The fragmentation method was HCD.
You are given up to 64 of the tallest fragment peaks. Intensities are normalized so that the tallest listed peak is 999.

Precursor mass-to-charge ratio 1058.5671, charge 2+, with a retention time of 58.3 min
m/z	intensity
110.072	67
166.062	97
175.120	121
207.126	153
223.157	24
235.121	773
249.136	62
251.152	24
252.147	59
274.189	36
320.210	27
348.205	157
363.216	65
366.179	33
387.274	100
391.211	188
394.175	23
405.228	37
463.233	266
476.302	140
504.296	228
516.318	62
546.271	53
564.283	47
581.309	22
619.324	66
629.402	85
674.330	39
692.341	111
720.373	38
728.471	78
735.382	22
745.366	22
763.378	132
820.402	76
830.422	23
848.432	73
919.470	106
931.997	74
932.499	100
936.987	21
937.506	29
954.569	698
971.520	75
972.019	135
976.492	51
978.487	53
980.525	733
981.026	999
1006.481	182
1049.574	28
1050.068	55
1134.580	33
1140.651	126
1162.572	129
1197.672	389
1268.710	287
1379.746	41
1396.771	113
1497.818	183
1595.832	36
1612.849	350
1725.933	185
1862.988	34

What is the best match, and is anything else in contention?
GVPHIDTQAGWPEVLELVR
Posterior probability: 0.99

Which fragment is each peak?
110.072 is imm. H; 175.120 is y1; 207.126 is internal-PH-28; 223.157 is internal-HI-28; 235.121 is internal-PH; 251.152 is internal-HI; 274.189 is y2; 348.205 is internal-PHI; 363.216 is a4; 366.179 is internal-HID; 387.274 is y3; 391.211 is b4; 463.233 is internal-PHID; 476.302 is a5; 504.296 is b5; 516.318 is y4; 564.283 is internal-PHIDT; 619.324 is b6; 629.402 is y5; 692.341 is internal-PHIDTQ; 720.373 is b7; 728.471 is y6; 830.422 is b8-18; 848.432 is b8; 919.470 is b9; 931.997 is y16^2+; 932.499 is y16^2+ 13C; 954.569 is y8; 971.520 is b18^2+; 972.019 is y17-17^2+; 976.492 is b10; 980.525 is y17^2+; 981.026 is y17^2+ 13C; 1049.574 is parent-18^2+; 1050.068 is parent-18^2+ 13C; 1134.580 is a11; 1140.651 is y9; 1162.572 is b11; 1197.672 is y10; 1268.710 is y11; 1379.746 is y12-17; 1396.771 is y12; 1497.818 is y13; 1595.832 is y14-17; 1612.849 is y14; 1725.933 is y15; 1862.988 is y16

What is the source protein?
Myosin light chain kinase 3 (MYLK3, Q32MK0), residues 80 to 98.

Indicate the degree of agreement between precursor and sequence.
Expected m/z 1058.5629; deviation +3.9 ppm.

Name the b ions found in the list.
b4, b5, b6, b7, b8, b9, b10, b11 and b18.

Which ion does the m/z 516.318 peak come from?
Identity of m/z 516.318: y4 - the last 4 residues (ELVR), charge 1+.